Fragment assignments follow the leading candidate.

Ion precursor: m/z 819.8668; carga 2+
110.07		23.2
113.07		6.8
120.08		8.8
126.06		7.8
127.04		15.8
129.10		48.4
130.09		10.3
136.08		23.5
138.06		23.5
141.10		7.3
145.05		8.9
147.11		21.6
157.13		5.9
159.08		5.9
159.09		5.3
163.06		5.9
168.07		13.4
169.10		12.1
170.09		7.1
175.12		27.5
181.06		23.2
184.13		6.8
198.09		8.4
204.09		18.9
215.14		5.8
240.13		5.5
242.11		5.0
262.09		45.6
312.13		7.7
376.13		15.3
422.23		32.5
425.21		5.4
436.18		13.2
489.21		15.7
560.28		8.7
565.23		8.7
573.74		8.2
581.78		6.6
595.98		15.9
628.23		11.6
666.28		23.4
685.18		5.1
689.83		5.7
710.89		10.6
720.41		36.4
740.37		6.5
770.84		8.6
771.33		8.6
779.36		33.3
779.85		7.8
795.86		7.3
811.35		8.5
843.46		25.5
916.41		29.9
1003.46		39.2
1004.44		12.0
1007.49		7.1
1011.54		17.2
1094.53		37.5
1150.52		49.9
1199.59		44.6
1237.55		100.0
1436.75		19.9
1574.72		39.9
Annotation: y1 = 147.11; y3 = 436.18; y4 = 565.23; y5 = 666.28; y6 = 779.36; y7 = 916.41; y8 = 1003.46; y9 = 1150.52; b2 = 262.09; b3 = 376.13; b4 = 489.21; y1-H2O = 129.10; y1-NH3 = 130.09; b2-CH4SO = 198.09; b3-CH4SO = 312.13; b4-CH4SO = 425.21; parent-NH3^2 = 811.35; imm(H) = 110.07; imm(F) = 120.08
Proposed peptides:
1) NM(+15.99)NLFSHITEC(+57.02)EK (confidence 99%)
Formula: C68H107N19O24S2; Calculated monoisotopic mass: 1637.7178 Da; Matched intensity: 36%; Bond coverage: 10 of 12

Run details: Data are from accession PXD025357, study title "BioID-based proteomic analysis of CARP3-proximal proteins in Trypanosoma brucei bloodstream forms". The sample analysed here came from Trypanosoma brucei. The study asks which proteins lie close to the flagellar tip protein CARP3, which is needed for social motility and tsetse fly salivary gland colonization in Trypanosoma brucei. Recorded for this sample: material: cells; time: bloodstream form. Peptides were produced with trypsin as the protease. Measured on Q Exactive. Multiply charged fragments may be listed at their singly charged m/z, since the data were charge-deconvoluted.